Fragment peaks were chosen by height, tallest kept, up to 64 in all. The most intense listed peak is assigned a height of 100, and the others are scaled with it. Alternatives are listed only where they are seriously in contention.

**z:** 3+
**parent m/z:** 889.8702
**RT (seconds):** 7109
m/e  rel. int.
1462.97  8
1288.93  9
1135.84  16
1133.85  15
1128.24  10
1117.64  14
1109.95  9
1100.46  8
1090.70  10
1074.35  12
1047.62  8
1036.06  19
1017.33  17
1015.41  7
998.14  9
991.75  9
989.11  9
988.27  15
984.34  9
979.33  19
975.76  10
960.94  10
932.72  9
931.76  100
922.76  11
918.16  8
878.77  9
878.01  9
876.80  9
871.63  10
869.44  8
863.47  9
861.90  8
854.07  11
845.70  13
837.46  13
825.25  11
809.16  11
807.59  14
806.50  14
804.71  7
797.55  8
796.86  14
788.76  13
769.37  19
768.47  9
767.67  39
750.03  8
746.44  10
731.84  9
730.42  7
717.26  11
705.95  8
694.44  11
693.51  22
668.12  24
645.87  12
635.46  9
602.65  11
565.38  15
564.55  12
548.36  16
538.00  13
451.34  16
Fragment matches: {"451.34": "y1 +K[TMTpro]", "565.38": "y2 +N", "693.51": "y3 +Q", "806.50": "y4 +L", "1047.62": "y6 +QI", "788.76": "y11²⁺", "991.75": "b6", "668.12": "b9²⁺ +TEL", "1462.97": "b10 +Q", "767.67": "b11²⁺ +A", "931.76": "b14²⁺ +SQI", "988.27": "b15²⁺ +L", "548.36": "y2-NH3", "922.76": "b14-H2O²⁺", "979.33": "b15-H2O²⁺", "694.44": "y3 13C"}
Best candidate: [TMTpro]-LLLFLSTELQASQILQNK[TMTpro]
Match confidence: fairly confident
Modifications: a TMTpro tag on the N-terminus and a TMTpro tag on K18
Elemental formula: C110[13C]14H209N25[15N]4O34
Precursor mass error: +0.7 ppm
Explained intensity: 40%
Cleavages seen: 10 of 17
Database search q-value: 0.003
Species: Homo sapiens
Observed mass: 2666.589 Da
Order not shown by the fragments: L1-S6, E8-L9, Q13-I14

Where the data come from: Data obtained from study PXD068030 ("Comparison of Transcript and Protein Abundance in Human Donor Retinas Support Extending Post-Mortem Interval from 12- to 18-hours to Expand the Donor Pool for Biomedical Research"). This sample is of Homo sapiens origin. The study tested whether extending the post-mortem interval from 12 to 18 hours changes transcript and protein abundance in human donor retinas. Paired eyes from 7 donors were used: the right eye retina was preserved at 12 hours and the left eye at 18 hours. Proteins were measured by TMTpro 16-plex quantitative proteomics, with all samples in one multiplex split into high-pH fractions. Digestion of the proteins employed trypsin. Instrument and fragmentation method: Orbitrap Eclipse, CID. Fragment masses are of low resolution, good to about 0.5 m/z.